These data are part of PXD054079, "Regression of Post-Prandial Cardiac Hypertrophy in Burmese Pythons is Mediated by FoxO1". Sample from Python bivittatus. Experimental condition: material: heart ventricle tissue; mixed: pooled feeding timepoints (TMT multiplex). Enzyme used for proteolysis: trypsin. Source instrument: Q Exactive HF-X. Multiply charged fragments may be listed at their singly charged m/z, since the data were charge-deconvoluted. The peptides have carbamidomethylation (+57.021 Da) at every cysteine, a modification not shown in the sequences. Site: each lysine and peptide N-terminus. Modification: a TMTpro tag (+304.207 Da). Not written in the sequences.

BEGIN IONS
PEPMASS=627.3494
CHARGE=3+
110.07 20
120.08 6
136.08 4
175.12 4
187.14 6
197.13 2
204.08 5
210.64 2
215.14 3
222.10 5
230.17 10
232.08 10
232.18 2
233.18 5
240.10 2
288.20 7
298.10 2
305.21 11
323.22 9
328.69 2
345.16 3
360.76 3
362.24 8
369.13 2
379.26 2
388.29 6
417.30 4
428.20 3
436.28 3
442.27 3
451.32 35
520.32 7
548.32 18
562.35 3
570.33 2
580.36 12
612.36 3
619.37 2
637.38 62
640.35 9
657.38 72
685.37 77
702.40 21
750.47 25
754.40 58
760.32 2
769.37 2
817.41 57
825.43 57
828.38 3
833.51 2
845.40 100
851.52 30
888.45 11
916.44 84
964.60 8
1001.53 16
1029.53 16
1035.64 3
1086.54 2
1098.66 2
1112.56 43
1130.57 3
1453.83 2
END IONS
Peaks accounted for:
451.32,y1
580.36,y2
637.38,y3
750.47,y4
851.52,y5
964.60,y6
1035.64,y7
362.24,b1
548.32,b2
685.37,b3
845.40,b4
916.44,b5
1029.53,b6
1130.57,b7
562.35,y2-H2O
619.37,y3-H2O
833.51,y5-H2O
1112.56,b7-H2O
520.32,a2
657.38,a3
817.41,a4
888.45,a5
1001.53,a6
187.14,internal-IT-CO
197.13,internal-IT-H2O
204.08,internal-CA-CO
215.14,internal-IT
232.08,internal-CA
298.10,internal-HC
345.16,internal-CAI
369.13,internal-HCA
110.07,immonium H
305.21,whole tag
Top candidate: GWHCAITLGEK
Chance of being right: 0.99
Other contenders: nothing close
Bonds covered: 10 of 10
Measured neutral mass: 1879.026 Da
Residues the ladder does not order: none